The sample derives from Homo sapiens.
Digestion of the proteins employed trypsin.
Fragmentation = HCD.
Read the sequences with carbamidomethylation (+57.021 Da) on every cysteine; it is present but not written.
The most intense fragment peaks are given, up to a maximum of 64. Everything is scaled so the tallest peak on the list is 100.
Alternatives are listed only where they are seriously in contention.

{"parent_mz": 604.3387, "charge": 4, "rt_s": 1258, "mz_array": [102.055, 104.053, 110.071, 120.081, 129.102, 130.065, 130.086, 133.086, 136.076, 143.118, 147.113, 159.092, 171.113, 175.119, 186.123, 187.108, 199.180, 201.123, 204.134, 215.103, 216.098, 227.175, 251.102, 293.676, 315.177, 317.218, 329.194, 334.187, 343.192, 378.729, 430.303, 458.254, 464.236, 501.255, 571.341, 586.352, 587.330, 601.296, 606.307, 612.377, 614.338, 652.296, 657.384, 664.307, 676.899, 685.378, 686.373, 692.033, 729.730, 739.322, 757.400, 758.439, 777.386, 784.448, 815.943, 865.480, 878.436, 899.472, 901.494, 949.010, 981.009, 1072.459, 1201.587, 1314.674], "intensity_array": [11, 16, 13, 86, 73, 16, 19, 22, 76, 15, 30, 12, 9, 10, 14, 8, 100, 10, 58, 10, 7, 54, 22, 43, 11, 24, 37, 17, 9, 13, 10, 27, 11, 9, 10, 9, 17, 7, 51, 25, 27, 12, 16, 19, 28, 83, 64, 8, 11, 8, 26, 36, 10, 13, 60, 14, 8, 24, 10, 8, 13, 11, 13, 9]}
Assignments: {"147.113": "y1+ +K", "204.134": "y2+ +G", "317.218": "y3+ +L", "430.303": "y4+ +L", "612.377": "y11++", "676.899": "y12++ +E", "815.943": "y14++ +DY", "865.480": "y15++ +V", "315.177": "b3+ +TGR", "501.255": "b4+ +W", "614.338": "b5+ +L", "685.378": "b6+ +A", "343.192": "b6++", "784.448": "b7+ +V", "899.472": "b8+ +D", "129.102": "y1-H2O+", "130.086": "y1-NH3+", "186.123": "y2-H2O+", "187.108": "y2-NH3+", "334.187": "b6-H2O++", "657.384": "a6+", "102.055": "E immonium", "136.076": "Y immonium", "159.092": "W immonium"}
Suggested sequence: TGRWLAVDYENVRPDIVLLGK
Est. probability: 99%
Modifications: none
Molecular formula: C110H176N30O31
Mass error: +5.8 ppm
Bond coverage: 12 of 20
Order not fixed by the main ion series: T1-R3, N11-V17